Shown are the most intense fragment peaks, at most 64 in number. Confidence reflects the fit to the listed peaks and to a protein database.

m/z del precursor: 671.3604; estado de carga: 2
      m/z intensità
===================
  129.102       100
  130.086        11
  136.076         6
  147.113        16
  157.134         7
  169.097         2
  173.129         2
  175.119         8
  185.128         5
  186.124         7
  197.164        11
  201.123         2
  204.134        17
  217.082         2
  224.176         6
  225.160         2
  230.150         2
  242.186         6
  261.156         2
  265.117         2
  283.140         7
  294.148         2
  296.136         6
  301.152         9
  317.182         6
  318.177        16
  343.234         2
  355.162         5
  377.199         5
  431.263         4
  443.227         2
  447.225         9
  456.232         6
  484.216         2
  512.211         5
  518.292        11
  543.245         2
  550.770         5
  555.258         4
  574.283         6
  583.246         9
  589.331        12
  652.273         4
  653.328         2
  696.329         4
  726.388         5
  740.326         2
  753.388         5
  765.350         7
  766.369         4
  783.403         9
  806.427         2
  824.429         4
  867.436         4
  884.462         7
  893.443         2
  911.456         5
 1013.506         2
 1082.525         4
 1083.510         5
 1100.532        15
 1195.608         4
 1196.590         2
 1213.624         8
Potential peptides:
* KLSETGHASINGK (almost certain)
Molecular formula: C56H96N18O20; Theoretical neutral mass: 1340.7048 Da; Intensity explained: 73%; Protein match: Lipoprotein (TDE_0324, Q73QW9); Protein positions: 32-44; Protein's organism: Treponema denticola; Neutral mass: 1340.706 Da; Stretches of unproven order: none
Ions assigned: 147.113 [y1], 204.134 [y2], 318.177 [y3], 431.263 [y4], 518.292 [y5], 589.331 [y6], 726.388 [y7], 783.403 [y8], 884.462 [y9], 1013.506 [y10], 1100.532 [y11], 550.770 [y11++], 1213.624 [y12], 242.186 [b2], 753.388 [b7], 377.199 [b7++], 824.429 [b8], 911.456 [b9], 456.232 [b9++], 1195.608 [b12], 129.102 [y1-H2O], 130.086 [y1-NH3], 186.124 [y2-H2O], 301.152 [y3-NH3], 867.436 [y9-NH3], 1082.525 [y11-H2O], 1083.510 [y11-NH3], 1196.590 [y12-NH3], 224.176 [b2-H2O], 225.160 [b2-NH3], 893.443 [b9-H2O], 447.225 [b9-H2O++], 173.129 [LS-CO internal], 201.123 [LS internal], 217.082 [SE internal], 296.136 [TGH internal]

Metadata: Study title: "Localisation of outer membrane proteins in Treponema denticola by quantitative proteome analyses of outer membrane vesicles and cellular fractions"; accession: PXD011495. Derived from Treponema denticola ATCC 35405. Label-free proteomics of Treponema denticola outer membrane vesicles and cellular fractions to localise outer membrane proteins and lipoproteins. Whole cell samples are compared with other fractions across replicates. The digestion used trypsin. MS used: Q Exactive.